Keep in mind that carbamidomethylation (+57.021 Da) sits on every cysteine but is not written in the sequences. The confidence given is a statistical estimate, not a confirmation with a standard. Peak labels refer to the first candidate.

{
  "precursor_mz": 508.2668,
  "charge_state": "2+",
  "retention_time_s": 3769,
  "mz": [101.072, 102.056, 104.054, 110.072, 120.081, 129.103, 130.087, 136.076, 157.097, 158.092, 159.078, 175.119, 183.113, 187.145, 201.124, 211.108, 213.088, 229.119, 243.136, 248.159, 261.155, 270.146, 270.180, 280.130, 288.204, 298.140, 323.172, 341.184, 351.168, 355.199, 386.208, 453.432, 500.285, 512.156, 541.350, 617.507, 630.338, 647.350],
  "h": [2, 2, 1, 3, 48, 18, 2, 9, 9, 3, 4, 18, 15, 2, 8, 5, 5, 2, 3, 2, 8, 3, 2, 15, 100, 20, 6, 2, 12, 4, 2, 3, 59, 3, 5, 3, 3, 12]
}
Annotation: 175.119 = y1; 288.204 = y2; 500.285 = y4; 647.350 = y5; 211.108 = b2; 298.140 = b3; 158.092 = y1-NH3; 386.208 = y3-NH3; 280.130 = b3-H2O; 351.168 = b4-H2O; 183.113 = a2; 270.146 = a3; 159.078 = SA internal; 201.124 = DL-CO internal; 213.088 = PD internal; 229.119 = DL internal; 101.072 = imm. Q; 120.081 = imm. F
Candidate: (pyro)-QVSAFPDLR (0.99)
Modified residues: cyclisation to pyroglutamate on the N-terminus
Molecular formula: C46H70N12O14
Calculated mass: 1014.5134 Da
Mass error: +5.5 ppm
Explained intensity: 79%
Cleavages seen: 6 of 8
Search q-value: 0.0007
Neutral mass: 1014.519 Da

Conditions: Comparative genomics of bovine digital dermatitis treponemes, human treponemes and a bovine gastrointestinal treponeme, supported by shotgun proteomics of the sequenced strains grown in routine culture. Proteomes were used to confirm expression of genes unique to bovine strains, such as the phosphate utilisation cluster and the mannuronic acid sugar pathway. Conditions of this sample: material: cell pellet. Protease for the digest: trypsin. Spectra from Q Exactive.